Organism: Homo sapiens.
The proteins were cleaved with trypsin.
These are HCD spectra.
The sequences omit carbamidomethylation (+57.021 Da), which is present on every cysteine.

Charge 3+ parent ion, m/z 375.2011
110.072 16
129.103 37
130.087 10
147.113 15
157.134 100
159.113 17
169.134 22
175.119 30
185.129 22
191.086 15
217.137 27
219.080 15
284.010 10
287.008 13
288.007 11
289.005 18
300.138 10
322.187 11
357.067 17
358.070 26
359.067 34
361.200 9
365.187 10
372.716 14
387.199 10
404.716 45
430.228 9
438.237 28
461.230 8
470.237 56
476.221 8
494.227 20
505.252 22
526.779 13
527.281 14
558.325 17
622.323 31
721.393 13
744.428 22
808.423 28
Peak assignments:
- y1, 147.113
- y3, 365.187
- y4, 494.227
- y5, 622.323
- y6, 721.393
- y6 2+, 361.200
- y7, 808.423
- y7 2+, 404.716
- y8 2+, 470.237
- y9 2+, 526.779
- b2, 185.129
- y1-H2O, 129.103
- y1-NH3, 130.087
- y4-CH4SO, 430.228
- y4-H2O, 476.221
- y5-CH4SO, 558.325
- y7-CH4SO, 744.428
- y7-CH4SO 2+, 372.716
- y8-CH4SO 2+, 438.237
- y8-H2O 2+, 461.230
- a2, 157.134
- internal MS-CO, 191.086
- internal MS, 219.080
- y9 2+ iso1, 527.281
Suggested sequence: ALMSVKEM[Oxidation]AK
Probability correct: 99%
Modified residues: oxidation on M8 | Molecular formula: C47H86N12O15S2 | Taxon: Homo sapiens